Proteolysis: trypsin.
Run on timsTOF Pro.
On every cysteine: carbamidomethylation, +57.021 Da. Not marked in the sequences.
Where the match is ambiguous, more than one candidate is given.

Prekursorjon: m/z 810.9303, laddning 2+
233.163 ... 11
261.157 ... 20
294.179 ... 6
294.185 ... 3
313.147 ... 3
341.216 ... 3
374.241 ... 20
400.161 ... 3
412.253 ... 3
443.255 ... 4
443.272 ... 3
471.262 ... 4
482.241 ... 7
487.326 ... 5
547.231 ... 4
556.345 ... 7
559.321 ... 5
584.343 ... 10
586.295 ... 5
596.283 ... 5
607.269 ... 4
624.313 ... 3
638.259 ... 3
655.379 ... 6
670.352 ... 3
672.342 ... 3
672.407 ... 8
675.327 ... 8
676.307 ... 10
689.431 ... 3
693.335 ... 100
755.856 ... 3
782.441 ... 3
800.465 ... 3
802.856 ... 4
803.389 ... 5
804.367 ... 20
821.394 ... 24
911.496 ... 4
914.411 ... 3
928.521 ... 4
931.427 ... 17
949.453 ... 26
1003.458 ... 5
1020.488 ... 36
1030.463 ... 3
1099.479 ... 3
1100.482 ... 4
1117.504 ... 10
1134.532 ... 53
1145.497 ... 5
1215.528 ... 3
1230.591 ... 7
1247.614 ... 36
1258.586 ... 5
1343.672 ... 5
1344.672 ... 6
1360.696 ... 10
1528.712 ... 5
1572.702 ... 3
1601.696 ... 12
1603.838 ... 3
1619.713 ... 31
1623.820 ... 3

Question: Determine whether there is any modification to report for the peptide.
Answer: Negative.

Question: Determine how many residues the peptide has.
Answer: Its length is 14 residues.

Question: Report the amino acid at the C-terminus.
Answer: Lysine (K)

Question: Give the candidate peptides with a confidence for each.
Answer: FLILNAQQPNGMFK - 99%

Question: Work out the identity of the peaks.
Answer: a2 = 233.163, b2 = 261.157, y2 = 294.179, internal ILN = 341.216, b3 = 374.241, internal PNGM = 400.161, internal ILNA = 412.253, y4 = 482.241, b4 = 487.326, internal PNGMF = 547.231, b5-NH3 = 584.343, y5 = 596.283, y11++ = 624.313, b6-NH3 = 655.379, y12-NH3++ = 672.342, b6 = 672.407, y6-NH3 = 676.307, y6 = 693.335, b7 = 800.465, y7-NH3 = 804.367, y7 = 821.394, b8-NH3 = 911.496, b8 = 928.521, y8 = 949.453, y9-NH3 = 1003.458, y9 = 1020.488, y10-NH3 = 1117.504, y10 = 1134.532, y11-NH3 = 1230.591, y11 = 1247.614, y12-NH3 = 1343.672, y12-NH3 13C = 1344.672, y12 = 1360.696

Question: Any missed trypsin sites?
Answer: The peptide contains none.

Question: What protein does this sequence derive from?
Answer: Uncharacterized protein (A0A8C9XGN0, Sander lucioperca), residues 1097 to 1110; number of other genes with the same peptide: 6.

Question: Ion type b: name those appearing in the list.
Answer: b2, b3, b4, b6, b7 and b8.